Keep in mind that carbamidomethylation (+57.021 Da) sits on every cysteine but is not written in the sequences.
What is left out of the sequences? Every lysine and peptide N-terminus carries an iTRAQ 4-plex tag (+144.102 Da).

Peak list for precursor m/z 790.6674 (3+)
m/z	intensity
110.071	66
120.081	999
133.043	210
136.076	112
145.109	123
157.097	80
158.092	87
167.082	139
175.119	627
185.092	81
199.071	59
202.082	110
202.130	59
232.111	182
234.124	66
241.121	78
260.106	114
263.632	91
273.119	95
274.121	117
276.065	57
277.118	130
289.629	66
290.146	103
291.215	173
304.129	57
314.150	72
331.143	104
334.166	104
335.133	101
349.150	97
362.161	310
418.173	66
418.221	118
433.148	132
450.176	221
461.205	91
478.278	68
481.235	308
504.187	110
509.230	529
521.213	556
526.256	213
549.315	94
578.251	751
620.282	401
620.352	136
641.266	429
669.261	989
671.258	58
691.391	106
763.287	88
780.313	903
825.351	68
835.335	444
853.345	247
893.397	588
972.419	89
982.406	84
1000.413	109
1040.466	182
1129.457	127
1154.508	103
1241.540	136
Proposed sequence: GCFCPSFESNFLCVACDR (confidence 0.99)
Elemental formula: C97[13C]3H148N27[15N]O31S4
Precursor error: -0.7 ppm
Share of listed intensity explained: 81%
Backbone bonds with an ion: 16 of 17
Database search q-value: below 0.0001
Residues the ladder does not order: P5-S6
Ions assigned: imm F at 120.081, imm C(cam) at 133.043, cleaved tag at 145.109, internal PS-CO at 157.097, y1-NH3 at 158.092, internal PS-H2O at 167.082, y1 at 175.119, internal PS at 185.092, internal SN at 202.082, b1 at 202.130, internal CV-CO at 232.111, internal CV at 260.106, y2-NH3 at 273.119, internal LC at 274.121, internal CD at 276.065, internal FE at 277.118, y2 at 290.146, internal CVA at 331.143, a2 at 334.166, internal SNF at 349.150, b2 at 362.161, y3-NH3 at 433.148, y3 at 450.176, internal PSFE at 461.205, a3 at 481.235, y4-NH3 at 504.187, b3 at 509.230, y4 at 521.213, y5 at 620.282, a4 at 641.266, b4 at 669.261, y6-NH3 at 763.287, y6 at 780.313, a6 at 825.351, b6-H2O at 835.335, b6 at 853.345, y7 at 893.397, a7 at 972.419, b7-H2O at 982.406, b7 at 1000.413, y8 at 1040.466, b8 at 1129.457, y9 at 1154.508, y10 at 1241.540

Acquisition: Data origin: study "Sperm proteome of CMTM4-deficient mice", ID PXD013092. This sample is of Mus musculus origin. Conditions of this sample: material: sperm; itraq mix: Cmtm4 knockout and wild type. Proteins were cut into peptides with trypsin. The measurements were made on Q Exactive.